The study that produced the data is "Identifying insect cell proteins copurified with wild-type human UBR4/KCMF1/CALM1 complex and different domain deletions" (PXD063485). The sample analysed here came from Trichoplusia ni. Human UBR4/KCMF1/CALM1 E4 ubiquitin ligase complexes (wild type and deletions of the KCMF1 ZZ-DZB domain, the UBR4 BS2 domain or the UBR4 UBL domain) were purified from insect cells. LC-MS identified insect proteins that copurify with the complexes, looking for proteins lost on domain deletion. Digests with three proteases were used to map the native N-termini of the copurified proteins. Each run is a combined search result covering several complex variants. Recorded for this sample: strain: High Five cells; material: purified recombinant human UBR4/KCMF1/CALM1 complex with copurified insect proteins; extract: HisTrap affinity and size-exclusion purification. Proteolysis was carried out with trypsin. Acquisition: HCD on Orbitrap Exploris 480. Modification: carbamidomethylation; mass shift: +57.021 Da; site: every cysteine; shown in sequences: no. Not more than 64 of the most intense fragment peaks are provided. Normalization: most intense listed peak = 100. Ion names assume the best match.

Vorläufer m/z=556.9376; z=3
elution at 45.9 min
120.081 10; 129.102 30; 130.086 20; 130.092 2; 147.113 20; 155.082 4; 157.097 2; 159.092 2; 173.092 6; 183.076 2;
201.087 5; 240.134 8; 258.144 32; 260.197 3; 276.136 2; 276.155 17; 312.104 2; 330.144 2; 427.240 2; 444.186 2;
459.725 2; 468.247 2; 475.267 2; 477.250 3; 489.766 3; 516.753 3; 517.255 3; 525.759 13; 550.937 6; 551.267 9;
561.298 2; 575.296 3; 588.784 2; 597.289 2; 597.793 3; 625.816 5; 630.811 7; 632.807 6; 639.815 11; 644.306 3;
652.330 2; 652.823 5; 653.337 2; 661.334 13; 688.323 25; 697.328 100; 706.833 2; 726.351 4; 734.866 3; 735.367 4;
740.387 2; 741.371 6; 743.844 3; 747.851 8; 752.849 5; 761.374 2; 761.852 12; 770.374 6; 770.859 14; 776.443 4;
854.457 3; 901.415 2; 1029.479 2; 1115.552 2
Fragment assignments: 120.081 = immonium F; 129.102 = y1-H2O; 130.086 = y1-NH3; 147.113 = y1; 173.092 = a2; 183.076 = b2-H2O; 201.087 = b2; 258.144 = y2-H2O; 276.136 = internal-FQ; 276.155 = y2; 330.144 = b3-H2O; 459.725 = b7-NH3^2+; 468.247 = b7^2+; 516.753 = b8-H2O^2+; 517.255 = b8-NH3^2+; 525.759 = b8^2+; 550.937 = precursor-H2O^3+; 551.267 = precursor-NH3^3+; 575.296 = b9^2+; 588.784 = y9-NH3^2+; 597.289 = y9^2+; 597.793 = y9^2+ isotope; 630.811 = b10-H2O^2+; 639.815 = b10^2+; 652.330 = y10-H2O^2+; 652.823 = y10-NH3^2+; 661.334 = y10^2+; 688.323 = b11-H2O^2+; 697.328 = b11^2+; 726.351 = y11-NH3^2+; 734.866 = y11^2+; 735.367 = y11^2+ isotope; 752.849 = b12-H2O^2+; 761.374 = b6-H2O; 761.852 = b12^2+; 770.374 = y12^2+; 1029.479 = y8-NH3
Proposed peptides: {"EAFQFRRDVEDEK": "99%"}
PTMs: none
Molecular formula: C72H109N21O25
Calculated mass: 1667.7903 Da
Error: +0.4 ppm
Explained intensity: 80%
Backbone bonds with an ion: 10 of 12
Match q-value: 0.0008
Organism: Trichoplusia ni
Neutral mass: 1667.791 Da
Stretches of unproven order: F5-R7